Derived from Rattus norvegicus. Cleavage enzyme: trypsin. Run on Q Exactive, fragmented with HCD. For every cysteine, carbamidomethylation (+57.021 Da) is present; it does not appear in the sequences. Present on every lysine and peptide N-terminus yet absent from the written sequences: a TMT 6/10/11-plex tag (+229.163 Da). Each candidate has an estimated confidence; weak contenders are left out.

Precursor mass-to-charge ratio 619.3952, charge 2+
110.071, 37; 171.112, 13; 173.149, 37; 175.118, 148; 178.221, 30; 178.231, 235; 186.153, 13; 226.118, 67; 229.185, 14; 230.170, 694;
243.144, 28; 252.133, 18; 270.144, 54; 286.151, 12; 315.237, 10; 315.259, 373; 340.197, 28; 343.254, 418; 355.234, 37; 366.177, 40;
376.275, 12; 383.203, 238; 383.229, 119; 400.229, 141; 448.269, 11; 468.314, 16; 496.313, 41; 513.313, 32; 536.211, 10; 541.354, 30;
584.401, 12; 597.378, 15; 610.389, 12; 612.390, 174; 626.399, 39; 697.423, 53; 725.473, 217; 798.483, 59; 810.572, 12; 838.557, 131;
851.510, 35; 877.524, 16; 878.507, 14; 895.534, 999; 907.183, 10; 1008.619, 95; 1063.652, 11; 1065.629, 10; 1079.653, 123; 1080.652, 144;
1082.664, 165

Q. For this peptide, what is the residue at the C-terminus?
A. R, that is, arginine.

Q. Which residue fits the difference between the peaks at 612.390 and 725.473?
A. The distance between the peaks is 113.083, which fits the residue mass of leucine or isoleucine (L/I), 113.084.

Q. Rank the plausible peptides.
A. LPTAIIPQR [very high]

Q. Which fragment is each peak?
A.
mz,ion
175.118,y1 +R
400.229,y3 +PQ
513.313,y4 +I
626.399,y5 +I
798.483,y7 +TA
895.534,y8 +P
448.269,y8++
343.254,b1 +L
541.354,b3 +PT
612.390,b4 +A
725.473,b5 +I
838.557,b6 +I
286.151,y2-NH3
383.203,y3-NH3
877.524,y8-H2O
878.507,y8-NH3
315.259,a1
610.389,prec-H2O++
226.118,int. PQ
252.133,int. PTA-H2O
270.144,int. PTA
383.229,int. PTAI
496.313,int. PTAII
230.170,tag ion